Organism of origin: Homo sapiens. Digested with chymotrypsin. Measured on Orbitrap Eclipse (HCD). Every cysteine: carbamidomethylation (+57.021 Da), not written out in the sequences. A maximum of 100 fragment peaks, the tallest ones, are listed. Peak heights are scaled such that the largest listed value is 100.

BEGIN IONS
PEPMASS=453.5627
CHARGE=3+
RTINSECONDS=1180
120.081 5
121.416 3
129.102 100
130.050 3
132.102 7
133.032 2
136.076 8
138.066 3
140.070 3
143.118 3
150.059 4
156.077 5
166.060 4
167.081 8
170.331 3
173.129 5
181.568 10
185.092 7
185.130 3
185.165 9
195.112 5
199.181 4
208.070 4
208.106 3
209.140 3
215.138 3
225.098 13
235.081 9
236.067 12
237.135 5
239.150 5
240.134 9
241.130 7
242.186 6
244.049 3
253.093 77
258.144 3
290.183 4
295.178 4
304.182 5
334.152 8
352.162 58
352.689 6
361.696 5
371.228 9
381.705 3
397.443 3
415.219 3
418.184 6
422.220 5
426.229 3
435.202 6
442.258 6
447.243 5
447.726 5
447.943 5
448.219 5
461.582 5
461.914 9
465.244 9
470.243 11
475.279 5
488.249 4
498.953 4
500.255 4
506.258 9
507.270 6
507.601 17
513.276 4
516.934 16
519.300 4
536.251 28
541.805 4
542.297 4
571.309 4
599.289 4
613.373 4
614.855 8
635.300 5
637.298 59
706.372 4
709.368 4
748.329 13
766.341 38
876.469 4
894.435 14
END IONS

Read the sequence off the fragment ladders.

The precursor sits at m/z 453.5627 with charge 3+, so the neutral mass is 1357.666 Da.

Starting from water plus a proton (19.018), the y series reads from the C-terminus:
y1 150.059: +131.041 = M
y3 435.202: +285.143 = a gap that fits E + R, or V + W (order open)
y4 536.251: +101.049 = T
y5 637.298: +101.047 = T
y6 766.341: +129.043 = E
y7 894.435: +128.094 = K
MH+ minus the last y ion: 464.24 = a stretch of undetermined residues

b series, N-terminal end first, starting from the mass of a proton (1.007):
b2 253.093: +252.086 = a gap that fits D + H (order open)
b3 352.162: +99.069 = V
b4 465.244: +113.082 = L/I

Result: [gap 252.086]VLKETT[gap 285.143]M, incomplete where a mass is shown. Each L may be isoleucine.

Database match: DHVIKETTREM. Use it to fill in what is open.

- DH: calculated 252.086, observed 252.086
- RE: calculated 285.144, observed 285.143
Its calculated mass is 1357.666 Da, and the precursor gives 1357.666.

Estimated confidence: 0.99
Annotated peaks:
b2 253.093
y5 637.298
b3 352.162
y6 766.341
y4 536.251
y7 894.435
a2 225.098
y6-H2O 748.329
b4 465.244
int KE-H2O 240.134
b2-H2O 235.081
int IKE 371.228
b3-H2O 334.152
b6-H2O++ 352.689
int IK 242.186
y3 435.202
b6++ 361.696
y7++ 447.726
int HV 237.135
y1 150.059
int ETTR 488.249
y10+++ 415.219
int KE 258.144
int HV-CO 209.140